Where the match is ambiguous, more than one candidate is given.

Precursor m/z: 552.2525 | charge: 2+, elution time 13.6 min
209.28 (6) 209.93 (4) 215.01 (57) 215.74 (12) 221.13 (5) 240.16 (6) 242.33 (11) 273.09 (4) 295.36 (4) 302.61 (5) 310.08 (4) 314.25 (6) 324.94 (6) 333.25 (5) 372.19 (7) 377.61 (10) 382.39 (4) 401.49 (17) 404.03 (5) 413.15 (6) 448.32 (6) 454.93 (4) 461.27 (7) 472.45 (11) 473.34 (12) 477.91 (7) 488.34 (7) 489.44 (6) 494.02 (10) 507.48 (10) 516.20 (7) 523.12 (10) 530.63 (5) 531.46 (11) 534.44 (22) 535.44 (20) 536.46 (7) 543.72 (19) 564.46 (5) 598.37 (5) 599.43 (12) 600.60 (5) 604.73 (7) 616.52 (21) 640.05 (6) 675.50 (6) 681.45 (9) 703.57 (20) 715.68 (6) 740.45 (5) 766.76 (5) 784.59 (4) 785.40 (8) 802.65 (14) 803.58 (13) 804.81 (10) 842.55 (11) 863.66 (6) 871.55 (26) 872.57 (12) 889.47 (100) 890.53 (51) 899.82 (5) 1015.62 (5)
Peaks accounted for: [(215.01, "y2 +PV"), (488.34, "y5 +DAS"), (703.57, "y8 +AGS"), (401.49, "b4"), (472.45, "b5 +A"), (616.52, "b7 +GS"), (802.65, "b9 +DA"), (889.47, "b10 +S"), (598.37, "b7-H2O"), (599.43, "b7-NH3"), (784.59, "b9-H2O"), (785.40, "b9-NH3"), (871.55, "b10-H2O"), (543.72, "precursor-H2O(2+)"), (600.60, "b7-NH3+i"), (890.53, "b10+i")]
Possible peptides:
#1 TGNQAGSDASPV | 99%
Elemental formula: C43H70N14O20 | Error: +1.2 ppm | Share of listed intensity explained: 51% | Cleavages seen: 5 of 11 | Source protein: Secreted protein (SLIV_35580, A0ABN4E4M7) | Residues: 251-262 | Neutral mass: 1102.490 Da | Specificity: one end was not made by the enzyme | Residues whose order the peaks leave open: T1-Q4, G6-S7, D8-A9, P11-V12

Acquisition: Biological source: Streptomyces lividans TK24. Recorded for this sample: strain: TK24; material: culture supernatant (secretome); medium: minimal medium; time: late-log exponential phase; method: in-solution digestion. The peptides result from digestion with trypsin. Dissociation method: CID. Low-resolution MS/MS; allow 0.5 m/z on fragment masses.